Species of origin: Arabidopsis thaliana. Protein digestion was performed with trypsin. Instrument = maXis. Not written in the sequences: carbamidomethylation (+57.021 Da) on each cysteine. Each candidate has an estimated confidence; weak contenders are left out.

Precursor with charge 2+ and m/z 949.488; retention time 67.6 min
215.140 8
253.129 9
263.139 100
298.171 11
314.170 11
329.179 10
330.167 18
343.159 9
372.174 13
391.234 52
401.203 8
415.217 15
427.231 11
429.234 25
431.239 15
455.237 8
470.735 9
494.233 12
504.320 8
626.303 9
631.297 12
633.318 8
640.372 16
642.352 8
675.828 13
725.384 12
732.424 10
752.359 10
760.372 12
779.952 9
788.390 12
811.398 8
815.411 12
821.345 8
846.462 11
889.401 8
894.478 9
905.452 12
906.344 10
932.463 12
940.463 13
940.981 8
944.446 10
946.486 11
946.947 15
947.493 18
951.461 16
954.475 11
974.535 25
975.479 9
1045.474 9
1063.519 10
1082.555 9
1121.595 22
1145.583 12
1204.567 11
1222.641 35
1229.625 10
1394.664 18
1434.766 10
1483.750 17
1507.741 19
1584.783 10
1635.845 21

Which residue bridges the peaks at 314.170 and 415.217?
For a gap of 101.047, the match is threonine (T), with residue mass 101.048.

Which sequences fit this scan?
AELTNFTFQNDILKPF
Posterior probability: 99%

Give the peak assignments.
m/z 263.139: y2+
m/z 391.234: y3+
m/z 504.320: y4+
m/z 732.424: y6+
m/z 846.462: y7+
m/z 974.535: y8+
m/z 1121.595: y9+
m/z 1222.641: y10+
m/z 1483.750: y12+
m/z 1584.783: y13+
m/z 314.170: b3+
m/z 415.217: b4+
m/z 1394.664: b12+
m/z 1507.741: b13+
m/z 1635.845: b14+
m/z 905.452: y15-NH3++
m/z 940.981: parent-NH3++
m/z 215.140: int(LT)
m/z 329.179: int(LTN)
m/z 343.159: int(NDI)

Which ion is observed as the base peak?
The signal at m/z 263.139 is annotated y2+: the last 2 residues (PF), charge 1+.

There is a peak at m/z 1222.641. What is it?
m/z 1222.641 is assigned as y10+, that is, the last 10 residues (TFQNDILKPF), charge 1+.